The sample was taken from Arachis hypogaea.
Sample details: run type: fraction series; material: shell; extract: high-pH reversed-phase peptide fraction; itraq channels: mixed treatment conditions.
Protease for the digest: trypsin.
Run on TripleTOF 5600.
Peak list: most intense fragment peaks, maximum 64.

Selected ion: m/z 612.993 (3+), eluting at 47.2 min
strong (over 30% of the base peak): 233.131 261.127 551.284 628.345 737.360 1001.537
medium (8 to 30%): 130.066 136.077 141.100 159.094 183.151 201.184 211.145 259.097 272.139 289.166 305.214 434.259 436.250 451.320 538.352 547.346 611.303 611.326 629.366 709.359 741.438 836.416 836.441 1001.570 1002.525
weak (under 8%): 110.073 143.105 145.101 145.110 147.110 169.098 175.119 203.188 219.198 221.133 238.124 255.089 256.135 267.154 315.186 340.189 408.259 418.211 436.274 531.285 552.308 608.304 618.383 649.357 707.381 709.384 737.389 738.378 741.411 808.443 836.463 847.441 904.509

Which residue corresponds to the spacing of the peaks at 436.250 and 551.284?
The distance between the peaks is 115.034, which fits the residue mass of aspartate (D), 115.027.

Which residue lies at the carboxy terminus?
R, that is, arginine.

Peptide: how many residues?
Peptide length = 12 residues.

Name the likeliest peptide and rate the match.
[iTRAQ8plex]-MDWVPYIPLENR
Certainty: 99%
Other possibilities: none close

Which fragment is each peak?
175.119 (y1), 289.166 (y2), 418.211 (y3), 531.285 (y4), 628.345 (y5), 741.438 (y6), 1001.537 (y8), 436.250 (b1), 551.284 (b2), 737.360 (b3), 836.416 (b4), 272.139 (y2-NH3), 611.326 (y5-NH3), 408.259 (a1), 709.359 (a3), 183.151 (int. IP-CO), 211.145 (int. IP), 340.189 (int. PLE), 136.077 (immonium Y), 159.094 (immonium W), 305.214 (intact tag)

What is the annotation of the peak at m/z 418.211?
m/z 418.211 is assigned as y3, that is, the last 3 residues (ENR), charge 1+.

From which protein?
Protein HEAT INTOLERANT 4-like (Ahy_B03g063484, A0A444ZXA3), residues 146 to 157; it is shared, with other genes numbering 1.

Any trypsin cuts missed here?
None present.

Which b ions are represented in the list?
b1, b2, b3 and b4.